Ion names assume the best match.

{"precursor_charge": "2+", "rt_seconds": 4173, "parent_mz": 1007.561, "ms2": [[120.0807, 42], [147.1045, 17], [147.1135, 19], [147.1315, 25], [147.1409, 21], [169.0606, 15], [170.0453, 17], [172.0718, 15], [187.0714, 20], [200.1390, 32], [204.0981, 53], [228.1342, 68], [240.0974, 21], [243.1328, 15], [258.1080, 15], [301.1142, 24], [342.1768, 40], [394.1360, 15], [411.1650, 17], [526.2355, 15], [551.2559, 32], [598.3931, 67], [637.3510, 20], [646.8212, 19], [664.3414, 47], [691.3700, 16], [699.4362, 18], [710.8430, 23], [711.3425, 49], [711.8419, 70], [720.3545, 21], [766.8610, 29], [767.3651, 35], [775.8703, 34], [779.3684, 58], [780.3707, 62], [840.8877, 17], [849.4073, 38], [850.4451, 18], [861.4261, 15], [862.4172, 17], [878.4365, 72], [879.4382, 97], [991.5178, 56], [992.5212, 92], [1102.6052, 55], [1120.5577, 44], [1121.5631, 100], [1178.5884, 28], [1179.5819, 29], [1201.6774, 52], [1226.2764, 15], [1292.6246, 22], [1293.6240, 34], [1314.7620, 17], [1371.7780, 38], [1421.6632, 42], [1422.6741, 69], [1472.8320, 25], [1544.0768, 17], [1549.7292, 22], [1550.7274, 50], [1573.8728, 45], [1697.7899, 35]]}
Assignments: 228.13 -> b2, 598.39 -> y5, 1102.61 -> y10, 1201.68 -> y11, 1573.87 -> y15, 342.18 -> b3, 1371.78 -> y13, 200.14 -> a2, 1472.83 -> y14, 147.11 -> y1, 699.44 -> y6, 1314.76 -> y12
Assignment: NINVTTGLVSTNTTPQLLK - secure, 99%
Share of listed intensity explained: 21%; Backbone bonds with an ion: 11 of 18; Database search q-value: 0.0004; Measured neutral mass: 2013.107 Da

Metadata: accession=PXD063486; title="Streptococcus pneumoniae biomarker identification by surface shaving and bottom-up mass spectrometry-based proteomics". Sample: Streptococcus pneumoniae. Surface proteomics of 11 genetically diverse clinical Streptococcus pneumoniae strains, selected by pan-genome analysis, to find species-specific protein and peptide biomarkers for diagnostics and treatment targets. Each strain was surface-shaved with trypsin in three biological replicates and analysed by label-free LC-MS/MS. Recorded for this sample: strain: CCUG 17113; material: intact cells (surface-shaved peptides); medium: Columbia agar with 5% horse blood; time: 18 h (stationary phase); extract: trypsin surface shaving; method: Orbitrap Fusion Lumos, DDA. The proteins were cleaved with trypsin.